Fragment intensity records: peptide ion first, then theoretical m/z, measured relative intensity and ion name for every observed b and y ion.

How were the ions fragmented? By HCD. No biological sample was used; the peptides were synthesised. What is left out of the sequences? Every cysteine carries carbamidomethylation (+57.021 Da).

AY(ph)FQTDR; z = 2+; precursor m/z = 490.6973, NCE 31
<peaks>
	175.119, 270 = y1
	290.146, 80 = y2
	315.074, 699 = b2
	391.194, 310 = y3
	462.142, 70 = b3
	519.252, 320 = y4
	666.321, 999 = y5
	909.350, 250 = y6
</peaks>

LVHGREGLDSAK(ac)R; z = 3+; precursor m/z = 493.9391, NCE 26
<peaks>
	213.160, 77 = b2
	350.219, 77 = b3
	431.748, 31 = b8^2
	489.262, 46 = b9^2
	503.294, 77 = y4
	565.799, 400 = y10^2
	618.321, 46 = y5
	634.329, 999 = y11^2
	683.863, 92 = y12^2
</peaks>

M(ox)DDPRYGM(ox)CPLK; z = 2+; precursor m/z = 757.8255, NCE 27
<peaks>
	147.113, 30 = y1
	263.070, 20 = b2
	357.250, 50 = y3
	378.097, 50 = b3
	569.281, 999 = y9^2
	579.704, 30 = b9^2
	626.794, 40 = y10^2
	1137.554, 40 = y9
	1158.401, 30 = b9
	1368.538, 20 = b11
</peaks>

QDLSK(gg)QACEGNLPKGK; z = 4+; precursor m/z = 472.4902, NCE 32
<peaks>
	147.113, 100 = y1
	204.134, 250 = y2
	215.145, 70 = y4^2
	244.093, 80 = b2
	271.687, 10 = y5^2
	332.229, 130 = y3
	334.839, 30 = y9^3
	343.677, 20 = b5^2
	357.177, 40 = b3
	357.219, 70 = y7^2
	401.205, 20 = y11^3
	421.740, 60 = y8^2
	429.282, 999 = y4
	443.225, 130 = b7^2
	444.209, 50 = b4
	501.755, 300 = y9^2
	510.928, 20 = y13^3
	537.274, 160 = y10^2
	542.366, 130 = y5
	601.303, 40 = y11^2
	656.409, 90 = y6
	686.347, 90 = b5
	713.430, 370 = y7
	765.888, 30 = y13^2
	842.473, 210 = y8
	1002.504, 40 = y9
	1073.541, 30 = y10
</peaks>

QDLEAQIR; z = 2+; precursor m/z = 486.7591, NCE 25
<peaks>
	175.119, 150 = y1
	244.093, 200 = b2
	288.203, 180 = y2
	357.177, 80 = b3
	365.216, 90 = y6^2
	416.262, 290 = y3
	486.219, 20 = b4
	487.299, 999 = y4
	557.257, 10 = b5
	616.341, 599 = y5
	729.425, 370 = y6
	844.452, 130 = y7
</peaks>